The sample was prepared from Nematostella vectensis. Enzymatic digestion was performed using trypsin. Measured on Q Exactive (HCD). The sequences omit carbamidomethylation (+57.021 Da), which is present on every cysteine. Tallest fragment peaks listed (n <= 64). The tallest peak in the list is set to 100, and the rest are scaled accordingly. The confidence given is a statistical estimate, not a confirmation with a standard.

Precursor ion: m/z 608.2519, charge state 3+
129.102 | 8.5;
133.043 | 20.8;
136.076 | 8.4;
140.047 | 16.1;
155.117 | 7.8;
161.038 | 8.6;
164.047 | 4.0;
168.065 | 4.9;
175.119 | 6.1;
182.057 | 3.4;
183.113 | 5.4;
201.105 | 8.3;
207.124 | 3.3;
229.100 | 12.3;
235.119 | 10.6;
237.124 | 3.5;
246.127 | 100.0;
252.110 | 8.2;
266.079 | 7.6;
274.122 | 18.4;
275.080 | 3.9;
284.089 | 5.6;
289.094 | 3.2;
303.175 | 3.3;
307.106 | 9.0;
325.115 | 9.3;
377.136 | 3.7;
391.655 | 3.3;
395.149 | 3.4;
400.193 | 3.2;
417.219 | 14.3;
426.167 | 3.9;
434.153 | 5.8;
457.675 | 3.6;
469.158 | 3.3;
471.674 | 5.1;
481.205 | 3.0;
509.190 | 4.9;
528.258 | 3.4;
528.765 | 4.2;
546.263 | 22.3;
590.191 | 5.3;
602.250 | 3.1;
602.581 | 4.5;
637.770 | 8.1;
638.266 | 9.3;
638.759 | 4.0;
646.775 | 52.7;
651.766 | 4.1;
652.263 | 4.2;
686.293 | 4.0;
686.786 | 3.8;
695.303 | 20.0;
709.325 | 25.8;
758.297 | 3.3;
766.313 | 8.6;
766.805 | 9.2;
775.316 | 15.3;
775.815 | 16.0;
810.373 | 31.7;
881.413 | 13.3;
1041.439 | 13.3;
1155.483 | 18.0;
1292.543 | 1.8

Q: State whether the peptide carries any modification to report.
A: Modifications to report: none.

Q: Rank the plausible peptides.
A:
1. CICPHNCATYENQR - secure, 99%

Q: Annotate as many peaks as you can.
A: 175.119 = y1 | 303.175 = y2 | 417.219 = y3 | 546.263 = y4 | 709.325 = y5 | 810.373 = y6 | 881.413 = y7 | 1041.439 = y8 | 1155.483 = y9 | 1292.543 = y10 | 646.775 = y10^2 | 695.303 = y11^2 | 775.316 = y12^2 | 274.122 = b2 | 434.153 = b3 | 391.655 = b6^2 | 471.674 = b7^2 | 400.193 = y3-NH3 | 528.258 = y4-H2O | 637.770 = y10-H2O^2 | 638.266 = y10-NH3^2 | 686.293 = y11-H2O^2 | 686.786 = y11-NH3^2 | 766.313 = y12-H2O^2 | 766.805 = y12-NH3^2 | 133.043 = a1 | 246.127 = a2 | 602.250 = p-H2O^3 | 602.581 = p-NH3^3 | 207.124 = int(PH-CO) | 235.119 = int(PH) | 252.110 = int(HN) | 275.080 = int(NC) | 395.149 = int(CPH) | 509.190 = int(CPHN) | 136.076 = immonium Y | 775.815 = y12^2 M+1

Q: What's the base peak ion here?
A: m/z 246.127 is identified as a2, representing the first 2 residues (CI), charge 1+, minus CO.